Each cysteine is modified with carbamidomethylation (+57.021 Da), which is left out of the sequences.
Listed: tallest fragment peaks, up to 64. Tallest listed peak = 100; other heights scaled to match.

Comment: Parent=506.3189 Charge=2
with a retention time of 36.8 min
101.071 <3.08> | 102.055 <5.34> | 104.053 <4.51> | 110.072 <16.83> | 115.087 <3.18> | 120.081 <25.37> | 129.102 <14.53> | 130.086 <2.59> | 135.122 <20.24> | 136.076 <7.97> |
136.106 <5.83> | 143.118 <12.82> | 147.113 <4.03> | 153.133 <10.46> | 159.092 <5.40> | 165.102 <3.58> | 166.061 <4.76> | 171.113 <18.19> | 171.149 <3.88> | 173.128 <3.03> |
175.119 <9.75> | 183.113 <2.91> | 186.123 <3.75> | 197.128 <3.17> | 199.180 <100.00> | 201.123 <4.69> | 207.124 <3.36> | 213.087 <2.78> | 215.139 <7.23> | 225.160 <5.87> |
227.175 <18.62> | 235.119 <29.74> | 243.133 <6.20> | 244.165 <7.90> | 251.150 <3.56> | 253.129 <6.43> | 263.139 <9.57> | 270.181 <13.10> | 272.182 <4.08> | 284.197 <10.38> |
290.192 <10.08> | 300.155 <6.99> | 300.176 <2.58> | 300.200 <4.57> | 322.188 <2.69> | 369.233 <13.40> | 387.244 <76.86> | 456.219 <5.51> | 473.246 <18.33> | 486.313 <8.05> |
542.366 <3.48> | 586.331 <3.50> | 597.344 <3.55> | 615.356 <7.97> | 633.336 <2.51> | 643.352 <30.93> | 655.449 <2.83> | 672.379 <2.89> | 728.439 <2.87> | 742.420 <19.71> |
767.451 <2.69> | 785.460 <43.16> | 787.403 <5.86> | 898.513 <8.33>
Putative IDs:
* LIGIEVPHK[+6.0201] (99%)
Modified residues: a heavy SILAC label on K9 | Matched intensity: 62% | Backbone bonds with an ion: 7 of 8 | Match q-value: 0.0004 | Source protein: Sarcalumenin (Srl, Q7TQ48) | Neutral mass: 1010.623 Da | Stretches of unproven order: none
Fragment annotation:
| m/z | ion |
|---|---|
| 102.055 | imm E |
| 110.072 | imm H |
| 135.122 | y1-H2O |
| 136.106 | y1-NH3 |
| 143.118 | IG-CO internal |
| 153.133 | y1 |
| 171.113 | IG internal |
| 197.128 | VP internal |
| 199.180 | a2 |
| 207.124 | PH-CO internal |
| 215.139 | IE-CO internal |
| 227.175 | b2 |
| 235.119 | PH internal |
| 243.133 | IE internal |
| 272.182 | y2-H2O |
| 284.197 | b3 |
| 290.192 | y2 |
| 300.155 | GIE internal |
| 369.233 | y3-H2O |
| 387.244 | y3 |
| 486.313 | y4 |
| 597.344 | y5-H2O |
| 615.356 | y5 |
| 728.439 | y6 |
| 767.451 | y7-H2O |
| 785.460 | y7 |

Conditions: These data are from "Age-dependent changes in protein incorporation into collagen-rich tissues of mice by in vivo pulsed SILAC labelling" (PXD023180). Organism(s): Mus musculus. Recorded for this sample: treatment: pulsed SILAC heavy lysine diet. Digestion was done with trypsin. Fragmentation = HCD.